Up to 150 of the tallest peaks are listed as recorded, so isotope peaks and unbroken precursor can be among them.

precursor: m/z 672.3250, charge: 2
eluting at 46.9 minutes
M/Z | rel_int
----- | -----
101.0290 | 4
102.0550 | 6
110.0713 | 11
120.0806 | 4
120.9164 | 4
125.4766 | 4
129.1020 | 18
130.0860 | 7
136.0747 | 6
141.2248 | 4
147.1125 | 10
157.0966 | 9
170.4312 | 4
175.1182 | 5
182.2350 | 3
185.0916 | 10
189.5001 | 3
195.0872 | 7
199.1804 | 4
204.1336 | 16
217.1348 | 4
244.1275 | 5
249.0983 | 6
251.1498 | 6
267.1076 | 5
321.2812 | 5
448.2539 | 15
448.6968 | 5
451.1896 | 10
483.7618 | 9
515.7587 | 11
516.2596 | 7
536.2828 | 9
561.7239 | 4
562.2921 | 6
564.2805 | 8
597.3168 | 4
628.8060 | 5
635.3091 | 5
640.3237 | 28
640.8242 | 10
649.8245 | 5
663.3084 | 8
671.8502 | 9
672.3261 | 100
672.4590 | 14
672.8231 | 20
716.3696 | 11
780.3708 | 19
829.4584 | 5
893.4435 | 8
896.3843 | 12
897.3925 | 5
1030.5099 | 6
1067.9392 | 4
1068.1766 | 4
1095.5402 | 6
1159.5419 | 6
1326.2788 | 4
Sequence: SPEHLAM[Oxidation]NPFGK - secure
Calculated mass: 1342.6340 Da
Backbone bonds with an ion: 10 of 11
Fragment annotation:
* 102.0550 = imm E
* 110.0713 = imm H
* 120.0806 = imm F
* 129.1020 = y1-H2O
* 130.0860 = y1-NH3
* 147.1125 = y1
* 157.0966 = a2
* 185.0916 = b2
* 204.1336 = y2
* 249.0983 = EH-H2O internal
* 251.1498 = HL internal
* 267.1076 = EH internal
* 448.2539 = y4
* 448.6968 = b8^2
* 451.1896 = b4
* 483.7618 = y9-CH4SO^2
* 515.7587 = y9^2
* 516.2596 = y9^2 13C
* 536.2828 = a5
* 562.2921 = y5
* 564.2805 = b5
* 628.8060 = y11^2
* 635.3091 = b6
* 640.3237 = p-CH4SO^2
* 640.8242 = p-CH4SO^2 13C
* 663.3084 = p-H2O^2
* 672.3261 = p^2
* 672.8231 = p^2 13C
* 716.3696 = y7-CH4SO
* 780.3708 = y7
* 829.4584 = y8-CH4SO
* 893.4435 = y8
* 896.3843 = b8
* 897.3925 = b8 13C
* 1030.5099 = y9
* 1159.5419 = y10

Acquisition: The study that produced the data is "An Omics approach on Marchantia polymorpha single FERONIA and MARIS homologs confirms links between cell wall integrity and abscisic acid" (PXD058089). In terms of species, the sample is from Marchantia polymorpha. Sample conditions: run type: fraction series; material: thallus with rhizoids; pooled conditions: Tak-1, Tak-2, Mpfer-1, Mpmri-1; extract: strong cation exchange fractionation; fraction: SCX fraction 8. Digestion was done with trypsin. The measurements used Q Exactive Plus as the mass spectrometer and HCD for fragmentation.